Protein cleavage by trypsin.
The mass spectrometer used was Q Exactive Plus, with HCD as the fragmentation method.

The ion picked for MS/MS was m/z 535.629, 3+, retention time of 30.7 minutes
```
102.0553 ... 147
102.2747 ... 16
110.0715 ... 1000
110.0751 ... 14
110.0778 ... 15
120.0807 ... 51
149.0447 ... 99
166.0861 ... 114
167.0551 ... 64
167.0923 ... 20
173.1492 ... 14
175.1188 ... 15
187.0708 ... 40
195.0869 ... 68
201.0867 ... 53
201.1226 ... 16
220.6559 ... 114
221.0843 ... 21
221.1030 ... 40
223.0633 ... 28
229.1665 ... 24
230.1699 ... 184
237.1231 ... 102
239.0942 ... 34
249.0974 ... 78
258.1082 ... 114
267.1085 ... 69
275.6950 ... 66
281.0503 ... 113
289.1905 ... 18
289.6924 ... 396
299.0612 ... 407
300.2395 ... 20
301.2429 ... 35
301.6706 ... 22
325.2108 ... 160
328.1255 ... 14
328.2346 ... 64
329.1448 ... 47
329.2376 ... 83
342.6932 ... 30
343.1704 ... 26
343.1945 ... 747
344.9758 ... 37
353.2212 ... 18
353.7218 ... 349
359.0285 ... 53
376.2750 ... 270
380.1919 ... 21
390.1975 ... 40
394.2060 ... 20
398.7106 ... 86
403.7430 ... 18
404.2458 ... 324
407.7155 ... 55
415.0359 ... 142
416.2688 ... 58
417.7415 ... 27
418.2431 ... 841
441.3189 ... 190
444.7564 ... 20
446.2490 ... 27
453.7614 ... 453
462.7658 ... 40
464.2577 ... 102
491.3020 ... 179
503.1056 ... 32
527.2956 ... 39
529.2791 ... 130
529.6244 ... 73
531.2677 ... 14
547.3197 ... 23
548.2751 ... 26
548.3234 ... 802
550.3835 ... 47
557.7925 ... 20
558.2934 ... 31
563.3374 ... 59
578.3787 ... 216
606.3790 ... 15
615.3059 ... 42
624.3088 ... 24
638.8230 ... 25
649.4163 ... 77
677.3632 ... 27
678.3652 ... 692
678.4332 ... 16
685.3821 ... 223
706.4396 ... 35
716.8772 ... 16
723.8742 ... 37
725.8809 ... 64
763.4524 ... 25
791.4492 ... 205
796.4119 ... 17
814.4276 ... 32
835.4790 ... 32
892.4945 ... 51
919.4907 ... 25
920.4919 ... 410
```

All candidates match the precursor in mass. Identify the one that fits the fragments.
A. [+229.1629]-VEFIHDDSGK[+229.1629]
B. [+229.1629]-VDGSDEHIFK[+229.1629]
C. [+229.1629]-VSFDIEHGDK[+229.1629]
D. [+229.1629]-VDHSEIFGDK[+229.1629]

C
Matched ions (b and y): 4 for A, 4 for B, 18 for C and 8 for D.

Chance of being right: 99%
Assignments: 102.06 imm(E), 110.07 imm(H), 120.08 imm(F), 167.09 HG-CO internal, 195.09 HG internal, 230.17 tag ion, 249.10 EH-H2O internal, 267.11 EH internal, 301.24 a1, 329.24 b1, 343.19 y4++, 376.28 y1, 380.19 IEH internal, 398.71 y5-H2O++, 407.72 y5++, 416.27 b2, 464.26 y6++, 491.30 y2, 529.28 b7++, 529.62 parent-H2O+++, 548.32 y3, 557.79 b8++, 563.34 b3, 615.31 b9++, 638.82 y9++, 678.37 b4, 685.38 y4, 763.45 a5, 791.45 b5, 796.41 y5-H2O, 814.43 y5, 892.49 a6, 920.49 b6